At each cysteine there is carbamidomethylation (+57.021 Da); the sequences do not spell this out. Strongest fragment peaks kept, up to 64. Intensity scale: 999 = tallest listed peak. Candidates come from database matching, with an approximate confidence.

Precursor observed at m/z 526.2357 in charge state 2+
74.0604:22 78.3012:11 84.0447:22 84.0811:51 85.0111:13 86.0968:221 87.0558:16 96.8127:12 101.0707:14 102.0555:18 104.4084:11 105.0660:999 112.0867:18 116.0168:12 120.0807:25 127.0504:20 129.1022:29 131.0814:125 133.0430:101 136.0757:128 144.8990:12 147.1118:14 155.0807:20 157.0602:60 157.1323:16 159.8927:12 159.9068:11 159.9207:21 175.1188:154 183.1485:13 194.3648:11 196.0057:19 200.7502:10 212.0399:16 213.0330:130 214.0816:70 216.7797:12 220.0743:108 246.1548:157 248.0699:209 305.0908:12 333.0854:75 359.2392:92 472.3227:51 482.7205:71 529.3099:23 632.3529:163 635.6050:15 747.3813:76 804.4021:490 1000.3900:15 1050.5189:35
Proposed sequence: SCGDCLLAR
ID confidence: 99%
Formula: C40H70N14O15S2; Calculated monoisotopic mass: 1050.4587 Da; Backbone bonds with an ion: 8 of 8; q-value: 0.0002; Protein: Semaphorin-4B (SEMA4B, Q9NPR2); Measured neutral mass: 1050.457 Da
Peaks accounted for: y1 = 175.12; y2 = 246.15; y3 = 359.24; y4 = 472.32; y5 = 632.35; y6 = 747.38; y7 = 804.40; y8(2+) = 482.72; b2 = 248.07; b3 = 305.09; a2 = 220.07; CGD internal = 333.09; imm(L/I) = 86.10; imm(R-17) = 112.09; imm(C(cam)) = 133.04

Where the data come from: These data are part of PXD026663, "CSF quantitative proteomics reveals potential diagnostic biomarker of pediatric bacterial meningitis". Taxonomy: Homo sapiens. Experimental condition: material: cerebrospinal fluid. Digested with trypsin. The experiment used Q Exactive as its mass spectrometer. Fragments with a clear isotope pattern were recalculated as singly charged ions.